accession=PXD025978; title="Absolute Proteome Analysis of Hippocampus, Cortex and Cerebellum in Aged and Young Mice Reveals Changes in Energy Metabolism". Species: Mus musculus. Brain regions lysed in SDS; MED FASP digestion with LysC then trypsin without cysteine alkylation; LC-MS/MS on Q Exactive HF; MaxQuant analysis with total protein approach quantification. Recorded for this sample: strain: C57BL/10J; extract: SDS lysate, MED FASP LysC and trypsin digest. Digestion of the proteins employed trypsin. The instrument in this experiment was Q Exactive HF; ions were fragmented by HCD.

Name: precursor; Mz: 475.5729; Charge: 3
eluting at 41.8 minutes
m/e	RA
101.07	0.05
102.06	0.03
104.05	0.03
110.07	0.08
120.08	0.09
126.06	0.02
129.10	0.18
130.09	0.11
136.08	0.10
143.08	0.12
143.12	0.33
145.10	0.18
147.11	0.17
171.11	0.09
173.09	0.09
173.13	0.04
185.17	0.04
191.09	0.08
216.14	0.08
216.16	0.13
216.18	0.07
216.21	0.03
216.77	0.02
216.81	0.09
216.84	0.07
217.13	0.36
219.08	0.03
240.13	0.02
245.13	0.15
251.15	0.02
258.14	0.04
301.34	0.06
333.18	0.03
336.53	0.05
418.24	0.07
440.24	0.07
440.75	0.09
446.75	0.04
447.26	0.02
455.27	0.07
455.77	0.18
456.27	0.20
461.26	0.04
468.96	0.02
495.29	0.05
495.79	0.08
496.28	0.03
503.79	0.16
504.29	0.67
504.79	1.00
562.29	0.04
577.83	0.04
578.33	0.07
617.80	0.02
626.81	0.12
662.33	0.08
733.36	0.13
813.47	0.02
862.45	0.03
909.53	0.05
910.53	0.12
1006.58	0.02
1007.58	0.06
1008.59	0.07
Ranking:
  TAEN(deam)FRALSTGEK (0.40)
Fragment annotation: 147.11 -> y(1), 333.18 -> y(3), 562.29 -> y(10)++, 626.81 -> y(11)++, 662.33 -> y(12)++, 173.09 -> b(2), 129.10 -> y(1)-H2O, 130.09 -> y(1)-NH3, 258.14 -> y(2)-H2O, 617.80 -> y(11)-H2O++, 145.10 -> a(2), 102.06 -> imm(E), 120.08 -> imm(F)